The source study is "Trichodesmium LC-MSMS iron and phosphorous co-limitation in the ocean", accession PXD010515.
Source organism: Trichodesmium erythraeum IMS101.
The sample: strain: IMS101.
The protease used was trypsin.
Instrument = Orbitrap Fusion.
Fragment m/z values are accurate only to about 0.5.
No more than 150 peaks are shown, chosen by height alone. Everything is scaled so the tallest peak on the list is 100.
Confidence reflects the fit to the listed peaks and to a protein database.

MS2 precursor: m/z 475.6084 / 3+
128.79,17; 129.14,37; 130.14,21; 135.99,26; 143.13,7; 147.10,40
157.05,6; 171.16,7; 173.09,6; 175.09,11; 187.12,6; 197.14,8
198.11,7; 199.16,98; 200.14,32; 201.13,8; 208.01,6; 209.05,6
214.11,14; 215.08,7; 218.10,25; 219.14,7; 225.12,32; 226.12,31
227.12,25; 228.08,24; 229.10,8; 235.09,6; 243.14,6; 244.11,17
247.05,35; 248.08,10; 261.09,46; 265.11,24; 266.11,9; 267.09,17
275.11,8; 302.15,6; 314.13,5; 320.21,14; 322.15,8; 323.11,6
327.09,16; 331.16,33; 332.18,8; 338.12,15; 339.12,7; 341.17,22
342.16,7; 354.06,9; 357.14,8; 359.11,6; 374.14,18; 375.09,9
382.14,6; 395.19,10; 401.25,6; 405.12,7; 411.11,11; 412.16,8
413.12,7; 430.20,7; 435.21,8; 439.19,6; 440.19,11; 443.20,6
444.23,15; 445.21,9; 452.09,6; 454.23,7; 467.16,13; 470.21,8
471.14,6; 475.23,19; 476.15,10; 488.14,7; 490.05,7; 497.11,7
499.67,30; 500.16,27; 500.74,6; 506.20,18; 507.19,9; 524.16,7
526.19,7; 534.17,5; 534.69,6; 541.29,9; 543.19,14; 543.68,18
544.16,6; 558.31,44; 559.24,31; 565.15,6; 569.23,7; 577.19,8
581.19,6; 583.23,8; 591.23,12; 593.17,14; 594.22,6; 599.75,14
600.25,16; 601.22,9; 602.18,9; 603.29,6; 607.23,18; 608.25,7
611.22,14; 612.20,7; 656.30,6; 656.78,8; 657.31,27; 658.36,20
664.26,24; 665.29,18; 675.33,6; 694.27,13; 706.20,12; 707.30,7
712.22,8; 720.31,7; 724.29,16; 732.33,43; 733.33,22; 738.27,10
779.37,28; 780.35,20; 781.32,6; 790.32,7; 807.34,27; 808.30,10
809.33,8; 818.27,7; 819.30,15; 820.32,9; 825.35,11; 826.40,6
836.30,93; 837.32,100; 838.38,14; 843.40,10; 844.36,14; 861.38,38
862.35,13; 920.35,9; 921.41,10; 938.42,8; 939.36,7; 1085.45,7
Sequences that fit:
- LLLSHEGSITLNK (very strong, 99%)
Modifications: none; Molecular formula: C63H109N17O20; Share of listed intensity explained: 26%; Bond coverage: 10 of 12; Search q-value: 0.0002; Taxon: Trichodesmium erythraeum; Observed mass: 1423.803 Da; Residues whose order the peaks leave open: G7-S8, I9-T10
Fragment matches: 147.10 -> y1 | 199.16 -> a2 | 209.05 -> b2-18 | 244.11 -> y2-17 | 261.09 -> y2 | 322.15 -> b3-18 | 338.12 -> y6^2 or b6-18^2 | 374.14 -> y3 | 499.67 -> y9^2 | 526.19 -> b10^2 | 543.68 -> y10^2 | 583.23 -> b11^2 | 600.25 -> y11^2 | 656.30 -> y12^2 | 732.33 -> y7 | 733.33 -> y7 13C | 837.32 -> b8 | 838.38 -> b8 13C | 861.38 -> y8 | 862.35 -> y8 13C | 1085.45 -> y10